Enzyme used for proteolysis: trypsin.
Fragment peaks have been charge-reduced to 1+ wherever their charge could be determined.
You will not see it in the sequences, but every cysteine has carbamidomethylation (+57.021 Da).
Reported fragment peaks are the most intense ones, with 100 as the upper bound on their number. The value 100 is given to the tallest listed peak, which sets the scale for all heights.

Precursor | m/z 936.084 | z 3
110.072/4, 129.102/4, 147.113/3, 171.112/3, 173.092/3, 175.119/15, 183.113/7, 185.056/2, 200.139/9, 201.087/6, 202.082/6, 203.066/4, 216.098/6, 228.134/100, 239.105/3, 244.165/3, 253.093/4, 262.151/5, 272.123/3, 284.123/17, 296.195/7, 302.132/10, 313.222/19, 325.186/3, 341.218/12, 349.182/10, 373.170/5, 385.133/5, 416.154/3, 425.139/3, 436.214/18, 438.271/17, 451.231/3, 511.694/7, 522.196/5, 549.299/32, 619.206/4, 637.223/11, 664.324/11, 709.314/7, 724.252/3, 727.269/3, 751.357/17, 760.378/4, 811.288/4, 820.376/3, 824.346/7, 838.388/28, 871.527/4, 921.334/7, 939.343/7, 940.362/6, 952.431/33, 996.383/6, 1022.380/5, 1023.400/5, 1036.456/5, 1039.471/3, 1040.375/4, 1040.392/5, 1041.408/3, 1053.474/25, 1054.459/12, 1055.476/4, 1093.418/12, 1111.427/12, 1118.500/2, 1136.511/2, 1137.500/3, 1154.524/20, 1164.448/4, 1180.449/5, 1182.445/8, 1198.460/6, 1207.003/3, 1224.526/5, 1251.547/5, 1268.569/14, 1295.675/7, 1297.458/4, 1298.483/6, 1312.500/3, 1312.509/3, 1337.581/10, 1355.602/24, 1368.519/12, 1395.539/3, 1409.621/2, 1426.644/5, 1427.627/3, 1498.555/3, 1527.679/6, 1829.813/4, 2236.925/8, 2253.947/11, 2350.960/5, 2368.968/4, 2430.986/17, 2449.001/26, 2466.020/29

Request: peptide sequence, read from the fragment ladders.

Precursor (3+) at m/z 936.084: neutral mass 2805.230 Da.

y ladder (C-terminus first), start = water + proton (19.018):
y1 175.119: +156.101 = R
y2 262.151: +87.032 = S
y3 349.182: +87.031 = S
y4 436.214: +87.032 = S
y5 549.299: +113.085 = L/I
y6 664.324: +115.025 = D
y7 751.357: +87.033 = S
y8 838.388: +87.031 = S
y9 952.431: +114.043 = N
y10 1053.474: +101.043 = T
y11 1154.524: +101.050 = T
y12 1268.569: +114.045 = N
y13 1355.602: +87.033 = S
y14 1426.644: +71.042 = A
y15 1527.679: +101.035 = T
y? 1829.813: +302.134 = a gap, left open
y? 2253.947: +424.134 = a gap, left open
y? 2368.968: +115.021 = maybe D
y? 2466.020: +97.052 = P
Interval from the last y ion to the full peptide (MH+): 340.22 = a gap, left open

b fragments, read from the N-terminus, starting with one proton (1.007):
b? 228.134: +227.127 = a gap (could be A + R, or L/I + N, or Q + V, in either order)
b? 341.218: +113.084 = L/I
b? 438.271: +97.053 = P

Reading, N- to C-terminus: [gap 227.127]LP[gap 115.021][gap 424.134][gap 302.134]TASNTTNSSDLSSSR (unresolved stretches are given as masses). Read L as L or I.

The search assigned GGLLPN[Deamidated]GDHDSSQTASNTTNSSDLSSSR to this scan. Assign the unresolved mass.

227.127: GGL, 227.127 by calculation
115.021: N[Deamidated], 115.027 by calculation
424.134: GDHD, 424.134 by calculation
302.134: SSQ, 302.123 by calculation
Whole peptide: calculated 2805.229 Da, measured 2805.230.

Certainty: 95%
What each peak is:
Imm-H: 110.072
GL internal: 171.112
TA internal: 173.092
y1: 175.119
DS-H2O internal: 185.056
a3: 200.139
SN internal: 202.082
DS internal: 203.066
SQ internal: 216.098
b3: 228.134
DH internal: 253.093
y2: 262.151
a4: 313.222
b4: 341.218
y3: 349.182
PN[Deamidated]GD internal: 385.133
N[Deamidated]GDH internal: 425.139
y4: 436.214
b5: 438.271
PN[Deamidated]GDH internal: 522.196
y5: 549.299
PN[Deamidated]GDHD internal: 637.223
y6: 664.324
y7: 751.357
y8-H2O: 820.376
y8: 838.388
y9: 952.431
y10-NH3: 1036.456
y10: 1053.474
y11-H2O: 1136.511
y11-NH3: 1137.500
y11: 1154.524
y12-NH3: 1251.547
y12: 1268.569
y13-H2O: 1337.581
y13: 1355.602
y14-NH3: 1409.621
y14: 1426.644
y15: 1527.679
y18: 1829.813
y22-NH3: 2236.925
y22: 2253.947
y23-H2O: 2350.960
y23: 2368.968
y24-NH3: 2449.001
y24: 2466.020